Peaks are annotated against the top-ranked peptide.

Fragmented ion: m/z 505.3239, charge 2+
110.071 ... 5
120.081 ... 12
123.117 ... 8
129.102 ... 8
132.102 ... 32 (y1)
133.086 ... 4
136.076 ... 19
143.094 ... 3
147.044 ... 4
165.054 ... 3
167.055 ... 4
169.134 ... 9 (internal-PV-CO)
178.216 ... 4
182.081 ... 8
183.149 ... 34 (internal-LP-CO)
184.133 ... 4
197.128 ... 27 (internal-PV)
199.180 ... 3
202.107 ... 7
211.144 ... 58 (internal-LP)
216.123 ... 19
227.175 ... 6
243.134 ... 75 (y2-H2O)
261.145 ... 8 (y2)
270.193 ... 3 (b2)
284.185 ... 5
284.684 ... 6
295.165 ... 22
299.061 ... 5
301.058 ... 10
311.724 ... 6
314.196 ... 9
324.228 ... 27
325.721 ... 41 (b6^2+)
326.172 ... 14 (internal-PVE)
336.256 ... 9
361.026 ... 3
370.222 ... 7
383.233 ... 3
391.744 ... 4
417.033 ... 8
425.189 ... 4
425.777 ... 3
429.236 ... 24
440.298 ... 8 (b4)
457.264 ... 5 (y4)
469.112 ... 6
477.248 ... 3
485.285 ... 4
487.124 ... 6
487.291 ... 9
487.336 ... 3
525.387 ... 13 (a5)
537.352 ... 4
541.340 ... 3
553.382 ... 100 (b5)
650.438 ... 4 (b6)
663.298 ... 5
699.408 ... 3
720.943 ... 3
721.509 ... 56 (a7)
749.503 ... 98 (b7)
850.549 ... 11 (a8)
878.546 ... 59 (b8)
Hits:
1. LRVALPVEL 0.99
PTMs: none
Calculated monoisotopic mass: 1008.6332 Da
Precursor mass error: +0.1 ppm
Bonds covered: 6 of 8
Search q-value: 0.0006
From protein: Exocyst complex component 3-like protein (EXOC3L1, Q86VI1)
Position in protein: 279-287
Taxon: Homo sapiens
Precursor neutral mass: 1008.633 Da
Residues whose order the peaks leave open: L1-R2, V3-A4

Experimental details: Sample: Homo sapiens. Sample details: extract: HLA-I bound peptides (immunoprecipitation). Note that the peptides were measured with no protease digestion. Fragmentation: HCD; instrument: Orbitrap Fusion Lumos.